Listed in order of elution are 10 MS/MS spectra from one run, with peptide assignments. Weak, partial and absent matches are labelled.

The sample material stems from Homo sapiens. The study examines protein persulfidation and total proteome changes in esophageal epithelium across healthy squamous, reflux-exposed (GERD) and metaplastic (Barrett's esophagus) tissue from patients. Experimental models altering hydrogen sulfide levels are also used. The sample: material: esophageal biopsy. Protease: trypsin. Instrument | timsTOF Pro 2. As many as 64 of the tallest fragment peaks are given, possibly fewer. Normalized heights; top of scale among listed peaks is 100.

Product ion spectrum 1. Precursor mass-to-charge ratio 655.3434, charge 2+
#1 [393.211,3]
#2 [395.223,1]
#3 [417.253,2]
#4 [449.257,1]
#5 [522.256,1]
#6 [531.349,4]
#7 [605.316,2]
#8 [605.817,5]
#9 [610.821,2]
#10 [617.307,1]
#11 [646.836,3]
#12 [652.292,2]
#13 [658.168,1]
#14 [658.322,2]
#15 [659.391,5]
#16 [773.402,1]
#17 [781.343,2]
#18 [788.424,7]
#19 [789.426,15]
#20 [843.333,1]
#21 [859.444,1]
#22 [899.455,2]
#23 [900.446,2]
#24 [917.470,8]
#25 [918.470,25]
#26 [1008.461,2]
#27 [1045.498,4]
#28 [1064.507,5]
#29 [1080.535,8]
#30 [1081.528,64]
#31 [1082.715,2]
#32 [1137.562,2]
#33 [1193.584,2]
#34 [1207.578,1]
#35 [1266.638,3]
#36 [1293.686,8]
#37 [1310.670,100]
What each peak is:
b3: 393.211
y3: 417.253
b4: 522.256
parent-NH3 2+: 646.836
y5: 659.391
y6: 788.424
y7-H2O: 899.455
y7-NH3: 900.446
y7: 917.470
y8: 1080.535
Best candidate: TKYEEEINKR 90%
Organism: Homo sapiens

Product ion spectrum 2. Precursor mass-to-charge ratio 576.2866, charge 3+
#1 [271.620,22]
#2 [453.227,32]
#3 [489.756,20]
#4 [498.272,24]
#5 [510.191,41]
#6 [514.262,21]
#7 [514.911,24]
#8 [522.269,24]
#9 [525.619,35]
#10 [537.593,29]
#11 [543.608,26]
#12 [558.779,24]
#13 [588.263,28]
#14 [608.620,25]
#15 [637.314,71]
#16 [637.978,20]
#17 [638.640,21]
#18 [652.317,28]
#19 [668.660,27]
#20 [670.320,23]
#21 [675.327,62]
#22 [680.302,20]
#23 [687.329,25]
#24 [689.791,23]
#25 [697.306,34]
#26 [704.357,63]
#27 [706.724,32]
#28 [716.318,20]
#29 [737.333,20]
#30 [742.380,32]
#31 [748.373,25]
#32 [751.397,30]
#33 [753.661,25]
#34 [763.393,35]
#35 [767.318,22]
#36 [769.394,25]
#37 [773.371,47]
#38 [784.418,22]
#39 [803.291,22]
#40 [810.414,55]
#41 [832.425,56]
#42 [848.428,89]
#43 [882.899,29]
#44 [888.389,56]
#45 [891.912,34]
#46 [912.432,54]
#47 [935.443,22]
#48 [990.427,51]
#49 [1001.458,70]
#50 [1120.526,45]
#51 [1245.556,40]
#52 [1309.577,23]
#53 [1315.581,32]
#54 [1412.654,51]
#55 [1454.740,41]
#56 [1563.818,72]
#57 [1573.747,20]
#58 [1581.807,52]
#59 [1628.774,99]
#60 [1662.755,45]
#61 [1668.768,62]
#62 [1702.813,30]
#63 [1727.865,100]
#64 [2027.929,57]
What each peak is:
y4: 588.263
y5-CH4SO: 652.317
b6: 687.329
y5: 716.318
y7-CH4SO: 848.428
y7: 912.432
y11: 1412.654
Best candidate: VSKNEEKPVQM(+15.99)M(+15.99)FK 90%
Organism: Homo sapiens

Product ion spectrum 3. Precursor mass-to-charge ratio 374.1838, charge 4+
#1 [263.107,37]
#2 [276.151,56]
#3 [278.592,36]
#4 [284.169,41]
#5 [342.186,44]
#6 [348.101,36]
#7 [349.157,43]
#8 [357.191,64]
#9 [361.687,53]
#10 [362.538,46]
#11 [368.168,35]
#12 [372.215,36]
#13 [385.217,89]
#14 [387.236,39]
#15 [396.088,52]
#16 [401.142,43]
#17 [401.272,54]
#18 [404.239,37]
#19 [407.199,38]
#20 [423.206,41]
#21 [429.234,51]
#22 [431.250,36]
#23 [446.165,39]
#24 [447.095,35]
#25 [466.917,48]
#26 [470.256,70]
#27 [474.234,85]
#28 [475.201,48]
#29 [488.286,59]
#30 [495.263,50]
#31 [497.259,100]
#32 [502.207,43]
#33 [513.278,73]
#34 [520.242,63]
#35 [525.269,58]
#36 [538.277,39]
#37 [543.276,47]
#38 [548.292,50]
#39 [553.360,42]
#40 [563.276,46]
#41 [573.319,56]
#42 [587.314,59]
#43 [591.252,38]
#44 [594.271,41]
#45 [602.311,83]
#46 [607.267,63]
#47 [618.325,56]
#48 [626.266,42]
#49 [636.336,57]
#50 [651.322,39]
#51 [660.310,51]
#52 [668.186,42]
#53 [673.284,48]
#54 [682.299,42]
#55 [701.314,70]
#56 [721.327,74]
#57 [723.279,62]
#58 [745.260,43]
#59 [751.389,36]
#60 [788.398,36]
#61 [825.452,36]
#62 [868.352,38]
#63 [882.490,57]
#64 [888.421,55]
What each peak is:
y2: 284.169
y3: 385.217
b3: 423.206
y4-H2O: 495.263
y4: 513.278
b7: 868.352
Best candidate: FKM(+15.99)PSM(+15.99)NIQTHK 90%
Organism: Homo sapiens

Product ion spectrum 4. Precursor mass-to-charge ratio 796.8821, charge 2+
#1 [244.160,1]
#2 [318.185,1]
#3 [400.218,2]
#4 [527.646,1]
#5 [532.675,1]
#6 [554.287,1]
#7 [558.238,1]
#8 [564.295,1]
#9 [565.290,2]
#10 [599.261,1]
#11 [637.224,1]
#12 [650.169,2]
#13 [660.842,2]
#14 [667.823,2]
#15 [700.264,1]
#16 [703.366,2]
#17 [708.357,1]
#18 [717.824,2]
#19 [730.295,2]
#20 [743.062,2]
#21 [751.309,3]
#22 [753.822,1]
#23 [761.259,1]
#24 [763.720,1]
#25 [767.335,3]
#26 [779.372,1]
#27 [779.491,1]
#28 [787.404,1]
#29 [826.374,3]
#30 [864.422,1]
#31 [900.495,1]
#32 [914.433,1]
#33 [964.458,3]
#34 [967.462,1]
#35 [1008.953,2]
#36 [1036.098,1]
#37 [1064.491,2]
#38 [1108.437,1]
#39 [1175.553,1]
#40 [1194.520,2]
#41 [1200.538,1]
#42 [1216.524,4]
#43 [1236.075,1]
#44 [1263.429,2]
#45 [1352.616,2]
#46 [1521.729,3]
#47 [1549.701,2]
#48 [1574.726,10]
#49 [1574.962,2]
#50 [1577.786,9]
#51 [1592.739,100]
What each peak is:
b4: 400.218
y5: 564.295
b8: 914.433
y9: 1064.491
y13: 1521.729
parent: 1592.739
Best candidate: ASLQETHFDSTQTK 90%
Organism: Homo sapiens

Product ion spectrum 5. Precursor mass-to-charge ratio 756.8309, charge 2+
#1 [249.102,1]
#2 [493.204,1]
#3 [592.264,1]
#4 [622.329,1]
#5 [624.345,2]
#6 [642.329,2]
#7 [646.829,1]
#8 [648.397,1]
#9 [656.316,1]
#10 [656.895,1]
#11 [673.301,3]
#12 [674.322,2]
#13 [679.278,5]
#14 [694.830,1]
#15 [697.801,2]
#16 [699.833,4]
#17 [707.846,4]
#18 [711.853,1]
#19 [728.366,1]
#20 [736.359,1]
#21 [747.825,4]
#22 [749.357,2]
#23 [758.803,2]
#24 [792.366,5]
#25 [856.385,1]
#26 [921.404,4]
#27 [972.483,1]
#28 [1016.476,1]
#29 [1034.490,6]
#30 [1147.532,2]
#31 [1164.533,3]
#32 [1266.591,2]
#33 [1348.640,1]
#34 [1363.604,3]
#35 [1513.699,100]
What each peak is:
b5: 592.264
y5: 679.278
y11-NH3 2+: 697.801
y6-CH4SO: 728.366
parent-H2O 2+: 747.825
y6: 792.366
y7: 921.404
y8-H2O: 1016.476
y8: 1034.490
Best candidate: TM(+15.99)TELEIDM(+15.99)NQR 90%
Organism: Homo sapiens

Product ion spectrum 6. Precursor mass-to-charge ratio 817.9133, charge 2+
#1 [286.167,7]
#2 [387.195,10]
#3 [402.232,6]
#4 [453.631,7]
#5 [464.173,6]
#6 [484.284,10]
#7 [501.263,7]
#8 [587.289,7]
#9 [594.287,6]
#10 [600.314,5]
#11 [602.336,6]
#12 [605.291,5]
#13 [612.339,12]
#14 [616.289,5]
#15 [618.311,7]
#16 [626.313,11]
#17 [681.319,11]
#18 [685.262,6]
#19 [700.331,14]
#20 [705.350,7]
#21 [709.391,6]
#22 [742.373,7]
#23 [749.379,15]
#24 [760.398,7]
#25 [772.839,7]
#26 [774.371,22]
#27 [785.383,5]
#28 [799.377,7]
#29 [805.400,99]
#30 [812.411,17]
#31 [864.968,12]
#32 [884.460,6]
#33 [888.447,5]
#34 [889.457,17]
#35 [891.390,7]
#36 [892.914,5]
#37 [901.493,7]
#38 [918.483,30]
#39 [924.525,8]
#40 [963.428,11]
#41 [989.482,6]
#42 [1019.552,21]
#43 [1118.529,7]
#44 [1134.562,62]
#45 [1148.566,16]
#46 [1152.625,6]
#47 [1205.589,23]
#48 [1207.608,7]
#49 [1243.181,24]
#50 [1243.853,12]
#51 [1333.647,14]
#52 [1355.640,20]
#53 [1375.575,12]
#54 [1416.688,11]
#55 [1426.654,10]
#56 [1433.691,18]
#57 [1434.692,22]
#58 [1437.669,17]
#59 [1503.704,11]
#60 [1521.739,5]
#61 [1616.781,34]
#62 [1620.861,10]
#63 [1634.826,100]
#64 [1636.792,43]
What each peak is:
b5: 501.263
y11-H2O 2+: 594.287
b6: 616.289
y7: 805.400
b8-H2O: 812.411
y8: 918.483
y10: 1134.562
y11: 1205.589
y12: 1333.647
y13-H2O: 1416.688
y13: 1434.692
y14-H2O: 1503.704
y14: 1521.739
Best candidate: ISTQADTIGTETLER 99%
Organism: Homo sapiens

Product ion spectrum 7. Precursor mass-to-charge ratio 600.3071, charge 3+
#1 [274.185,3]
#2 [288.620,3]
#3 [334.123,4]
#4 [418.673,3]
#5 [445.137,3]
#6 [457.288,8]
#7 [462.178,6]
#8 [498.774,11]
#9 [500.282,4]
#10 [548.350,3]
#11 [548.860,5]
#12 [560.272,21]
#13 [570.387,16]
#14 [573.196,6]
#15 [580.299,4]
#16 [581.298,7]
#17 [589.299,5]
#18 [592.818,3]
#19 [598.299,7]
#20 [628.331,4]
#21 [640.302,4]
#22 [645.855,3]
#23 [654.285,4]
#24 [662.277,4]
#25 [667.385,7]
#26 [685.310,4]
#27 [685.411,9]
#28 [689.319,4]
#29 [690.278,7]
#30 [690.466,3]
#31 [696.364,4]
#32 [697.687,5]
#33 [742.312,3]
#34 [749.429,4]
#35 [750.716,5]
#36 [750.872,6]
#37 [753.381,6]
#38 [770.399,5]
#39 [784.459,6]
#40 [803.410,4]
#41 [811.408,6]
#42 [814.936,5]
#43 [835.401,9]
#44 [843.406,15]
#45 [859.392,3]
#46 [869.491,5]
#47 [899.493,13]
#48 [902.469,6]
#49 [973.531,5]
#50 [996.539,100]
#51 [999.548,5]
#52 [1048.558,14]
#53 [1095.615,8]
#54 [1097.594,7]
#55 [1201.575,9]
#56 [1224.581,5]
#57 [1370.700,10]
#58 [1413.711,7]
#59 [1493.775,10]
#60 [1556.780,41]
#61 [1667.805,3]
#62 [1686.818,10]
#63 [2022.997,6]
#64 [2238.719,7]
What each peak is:
y4: 457.288
y9 2+: 498.774
y6-H2O: 667.385
y6: 685.411
internal PDVDIR: 696.364
y7: 784.459
y15-CH4SO 2+: 811.408
y15 2+: 843.406
y8: 899.493
y9: 996.539
y10: 1095.615
y12: 1370.700
y14: 1556.780
y15-H2O: 1667.805
Best candidate: IEGEM(+15.99)QVPDVDIRGPK 99%
Organism: Homo sapiens

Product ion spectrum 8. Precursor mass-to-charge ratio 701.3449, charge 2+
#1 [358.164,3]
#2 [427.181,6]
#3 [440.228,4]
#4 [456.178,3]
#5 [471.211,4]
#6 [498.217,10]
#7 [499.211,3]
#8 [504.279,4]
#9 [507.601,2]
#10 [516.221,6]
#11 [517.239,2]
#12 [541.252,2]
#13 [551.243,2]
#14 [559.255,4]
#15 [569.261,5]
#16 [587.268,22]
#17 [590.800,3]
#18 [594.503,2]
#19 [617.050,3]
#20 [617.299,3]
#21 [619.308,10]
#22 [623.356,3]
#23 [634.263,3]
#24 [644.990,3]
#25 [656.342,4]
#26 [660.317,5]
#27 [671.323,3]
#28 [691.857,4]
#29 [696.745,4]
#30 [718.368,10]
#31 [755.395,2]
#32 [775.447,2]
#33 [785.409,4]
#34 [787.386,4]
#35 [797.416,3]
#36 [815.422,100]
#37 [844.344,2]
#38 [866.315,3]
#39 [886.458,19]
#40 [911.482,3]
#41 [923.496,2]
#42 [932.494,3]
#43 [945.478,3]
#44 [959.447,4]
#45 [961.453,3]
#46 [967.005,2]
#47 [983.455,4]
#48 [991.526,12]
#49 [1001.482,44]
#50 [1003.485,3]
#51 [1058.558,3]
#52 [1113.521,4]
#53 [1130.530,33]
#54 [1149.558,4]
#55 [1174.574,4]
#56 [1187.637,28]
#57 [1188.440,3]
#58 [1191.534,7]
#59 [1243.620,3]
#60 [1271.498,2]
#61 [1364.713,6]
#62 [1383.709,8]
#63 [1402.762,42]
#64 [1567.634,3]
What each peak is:
internal PVDD: 427.181
b5-H2O: 498.217
y4: 504.279
b5: 516.221
b6-H2O: 569.261
b6: 587.268
y5: 619.308
y6: 718.368
y7-H2O: 797.416
y7: 815.422
y8: 886.458
y9: 1001.482
y10-NH3: 1113.521
y10: 1130.530
y11: 1243.620
Best candidate: ASLEDAPVDDLTR 99%
Organism: Homo sapiens

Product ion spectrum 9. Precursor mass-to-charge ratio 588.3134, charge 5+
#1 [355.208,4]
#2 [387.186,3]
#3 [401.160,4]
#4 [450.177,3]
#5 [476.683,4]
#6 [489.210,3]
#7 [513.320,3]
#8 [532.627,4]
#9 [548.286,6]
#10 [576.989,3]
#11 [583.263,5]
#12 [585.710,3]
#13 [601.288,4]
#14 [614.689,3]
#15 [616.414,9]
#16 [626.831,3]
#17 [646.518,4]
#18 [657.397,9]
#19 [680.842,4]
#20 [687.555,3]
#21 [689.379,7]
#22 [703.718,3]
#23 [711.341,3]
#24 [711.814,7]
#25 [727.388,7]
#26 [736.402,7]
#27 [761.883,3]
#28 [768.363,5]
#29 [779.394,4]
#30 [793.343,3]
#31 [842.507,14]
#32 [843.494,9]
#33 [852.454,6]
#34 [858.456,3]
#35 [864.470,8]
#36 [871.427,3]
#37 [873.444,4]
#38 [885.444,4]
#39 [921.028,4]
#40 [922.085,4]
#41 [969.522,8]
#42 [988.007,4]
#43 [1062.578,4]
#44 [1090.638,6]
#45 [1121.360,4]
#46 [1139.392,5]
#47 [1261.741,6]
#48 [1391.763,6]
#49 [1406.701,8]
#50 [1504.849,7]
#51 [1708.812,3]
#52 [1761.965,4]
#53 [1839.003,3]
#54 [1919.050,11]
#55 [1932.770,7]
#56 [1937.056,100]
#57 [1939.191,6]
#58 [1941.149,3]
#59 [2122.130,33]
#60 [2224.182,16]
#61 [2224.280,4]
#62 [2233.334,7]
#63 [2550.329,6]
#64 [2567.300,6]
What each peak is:
internal DLTG: 387.186
b6-H2O: 583.263
b6: 601.288
y5: 616.414
y17 3+: 689.379
y7: 842.507
y16-H2O: 1919.050
y16: 1937.056
y19: 2224.182
y22-NH3: 2550.329
y22: 2567.300
Best candidate: TVGIDDLTGEPLIQREDDKPETVIKR 90%
Organism: Homo sapiens

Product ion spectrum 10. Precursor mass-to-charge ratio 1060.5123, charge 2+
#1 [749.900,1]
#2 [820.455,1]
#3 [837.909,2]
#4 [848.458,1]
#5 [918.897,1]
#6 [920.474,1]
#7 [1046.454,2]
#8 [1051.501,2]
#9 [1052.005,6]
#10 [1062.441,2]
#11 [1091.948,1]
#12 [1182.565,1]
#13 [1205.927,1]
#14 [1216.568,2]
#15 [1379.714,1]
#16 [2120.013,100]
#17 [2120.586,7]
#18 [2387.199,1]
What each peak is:
b8: 920.474
parent-H2O 2+: 1051.501
parent-NH3 2+: 1052.005
b10: 1182.565
Best candidate: EVDILNHVFDDVESFVSR 60%